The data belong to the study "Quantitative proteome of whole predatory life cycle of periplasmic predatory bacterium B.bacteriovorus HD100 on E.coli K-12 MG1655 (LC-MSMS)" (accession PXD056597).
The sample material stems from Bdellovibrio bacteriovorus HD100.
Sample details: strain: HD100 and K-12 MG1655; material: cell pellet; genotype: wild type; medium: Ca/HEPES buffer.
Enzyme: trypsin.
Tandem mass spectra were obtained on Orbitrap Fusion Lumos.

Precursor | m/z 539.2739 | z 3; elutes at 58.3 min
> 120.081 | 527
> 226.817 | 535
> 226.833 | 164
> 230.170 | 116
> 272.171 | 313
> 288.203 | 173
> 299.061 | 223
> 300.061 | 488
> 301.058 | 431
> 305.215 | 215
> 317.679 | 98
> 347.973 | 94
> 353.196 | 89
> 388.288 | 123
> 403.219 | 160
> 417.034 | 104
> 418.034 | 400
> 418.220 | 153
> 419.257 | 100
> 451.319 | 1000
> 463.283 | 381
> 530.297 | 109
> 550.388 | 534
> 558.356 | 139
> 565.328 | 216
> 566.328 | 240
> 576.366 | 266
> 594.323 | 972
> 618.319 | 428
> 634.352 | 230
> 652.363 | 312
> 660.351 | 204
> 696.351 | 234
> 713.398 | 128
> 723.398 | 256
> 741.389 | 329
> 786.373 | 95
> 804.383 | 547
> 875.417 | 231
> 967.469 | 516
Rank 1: [TMTpro]-TGMFAGESNELR
Est. probability: 99%
Error: +0.1 ppm | Explained intensity: 36% | Backbone bonds with an ion: 6 of 11 | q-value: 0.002 | Protein match: 3-hxdroxyacyl-CoA dehydrogenase (Bd2691, Q6MJS7) | Residues: 79-90 | Species: Bdellovibrio bacteriovorus | Observed mass: 1614.800 Da | Order taken from the database: T1-G2, G6-E7, S8-E10, L11-R12
Annotated peaks: b3 at 594.323, y7 at 804.383, imm. F at 120.081, y5 at 618.319, b2 at 463.283, b4 at 741.389, a3 at 566.328, y8 at 875.417, intact tag at 305.215, y2 at 288.203, a4 at 713.398, y7-H2O at 786.373